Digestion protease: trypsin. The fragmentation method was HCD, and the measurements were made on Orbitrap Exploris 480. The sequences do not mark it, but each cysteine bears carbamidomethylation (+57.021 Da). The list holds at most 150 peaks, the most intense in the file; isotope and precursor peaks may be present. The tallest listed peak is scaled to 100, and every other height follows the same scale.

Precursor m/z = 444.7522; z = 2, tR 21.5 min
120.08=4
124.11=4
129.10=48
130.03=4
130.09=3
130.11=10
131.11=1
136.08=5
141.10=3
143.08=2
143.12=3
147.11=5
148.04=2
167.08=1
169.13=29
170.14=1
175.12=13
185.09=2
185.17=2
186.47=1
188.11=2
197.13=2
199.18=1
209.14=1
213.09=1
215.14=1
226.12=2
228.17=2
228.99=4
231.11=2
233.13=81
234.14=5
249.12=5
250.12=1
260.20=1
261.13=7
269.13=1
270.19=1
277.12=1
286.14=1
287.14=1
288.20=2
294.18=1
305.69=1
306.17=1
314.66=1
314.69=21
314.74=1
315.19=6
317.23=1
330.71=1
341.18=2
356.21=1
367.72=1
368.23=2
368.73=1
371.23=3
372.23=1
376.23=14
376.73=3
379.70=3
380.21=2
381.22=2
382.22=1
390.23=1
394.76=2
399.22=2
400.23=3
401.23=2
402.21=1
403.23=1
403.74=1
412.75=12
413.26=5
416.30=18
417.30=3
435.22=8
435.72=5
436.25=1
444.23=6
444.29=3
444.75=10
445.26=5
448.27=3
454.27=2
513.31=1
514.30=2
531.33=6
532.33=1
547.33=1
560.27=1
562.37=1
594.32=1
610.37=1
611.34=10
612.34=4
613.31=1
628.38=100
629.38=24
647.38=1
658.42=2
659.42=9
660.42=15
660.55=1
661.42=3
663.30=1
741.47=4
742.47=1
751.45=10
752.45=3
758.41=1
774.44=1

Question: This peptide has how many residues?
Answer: 7 residues.

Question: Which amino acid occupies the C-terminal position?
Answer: R = arginine.

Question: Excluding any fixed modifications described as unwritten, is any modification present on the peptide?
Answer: Yes. To be listed: oxidation on M1.

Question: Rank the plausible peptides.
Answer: M[Oxidation]LPDKLR (confidence 99%)

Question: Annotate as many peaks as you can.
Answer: 175.12: y1 +R, 288.20: y2 +L, 416.30: y3 +K, 531.33: y4 +D, 628.38: y5 +P, 314.69: y5++, 371.23: y6++ +L, 261.13: b2 +M[Oxidation]L, 513.31: y4-H2O, 514.30: y4-NH3, 610.37: y5-H2O, 305.69: y5-H2O++, 197.13: b2-CH4SO, 294.18: b3-CH4SO, 233.13: a2, 412.75: p-CH4SO++, 444.75: p++, 185.09: internal-PD-CO, 213.09: internal-PD, 341.18: internal-PDK, 454.27: internal-LPDK, 234.14: a2 13C, 315.19: y5++ 13C, 413.26: p-CH4SO++ 13C, 417.30: y3 13C, 445.26: p++ 13C, 532.33: y4 13C, 629.38: y5 13C

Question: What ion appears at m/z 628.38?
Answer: The m/z 628.38 peak is y5, meaning the last 5 residues (PDKLR), charge 1+.

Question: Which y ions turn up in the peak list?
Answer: y1, y2, y3, y4, y5 and y6.

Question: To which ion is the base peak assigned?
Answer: Peak at m/z 628.38, assigned y5: the last 5 residues (PDKLR), charge 1+.

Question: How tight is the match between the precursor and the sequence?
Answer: The m/z calculates to 444.7522, so the error is 0.0 ppm.